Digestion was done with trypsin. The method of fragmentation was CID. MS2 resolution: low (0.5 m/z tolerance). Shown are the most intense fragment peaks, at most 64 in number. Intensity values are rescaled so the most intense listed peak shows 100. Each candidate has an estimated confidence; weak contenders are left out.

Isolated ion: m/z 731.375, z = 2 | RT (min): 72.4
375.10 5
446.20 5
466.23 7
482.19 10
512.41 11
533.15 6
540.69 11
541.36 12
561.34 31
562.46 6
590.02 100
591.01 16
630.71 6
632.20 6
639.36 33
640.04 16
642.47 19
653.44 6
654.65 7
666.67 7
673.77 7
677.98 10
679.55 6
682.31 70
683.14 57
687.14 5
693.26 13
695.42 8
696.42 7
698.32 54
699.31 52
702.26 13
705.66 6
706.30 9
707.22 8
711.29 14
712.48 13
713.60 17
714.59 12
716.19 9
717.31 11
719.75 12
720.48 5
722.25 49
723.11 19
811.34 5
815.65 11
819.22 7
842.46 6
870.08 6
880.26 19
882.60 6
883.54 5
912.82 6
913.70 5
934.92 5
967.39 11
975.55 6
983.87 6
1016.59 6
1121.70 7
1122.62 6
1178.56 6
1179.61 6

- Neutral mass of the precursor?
  Evaluating 2 × (m/z − 1.00728) gives 1460.735 Da.

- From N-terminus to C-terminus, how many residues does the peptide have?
  15 residues long.

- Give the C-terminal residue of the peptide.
  Arginine, i.e. R.

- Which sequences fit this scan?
  ALVGPGSAS(ph)PVASIR [0.95]

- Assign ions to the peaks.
  375.10 → y3
446.20 → y4
540.69 → y12-H3PO4^2
561.34 → y11^2
590.02 → y12^2
639.36 → y13^2
642.47 → y6
653.44 → b8
682.31 → precursor-H3PO4^2
711.29 → y7-H3PO4
722.25 → precursor-H2O^2
819.22 → b10-H3PO4
880.26 → y8
967.39 → y9
1016.59 → b11
1178.56 → y12
1179.61 → y13-H3PO4

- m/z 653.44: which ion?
  Ion: b8. m/z: 653.44. Corresponds to the first 8 residues (ALVGPGSA), charge 1+.

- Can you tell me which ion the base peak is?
  Identity of m/z 590.02: y12^2 - the last 12 residues (GPGSASPVASIR), charge 2+.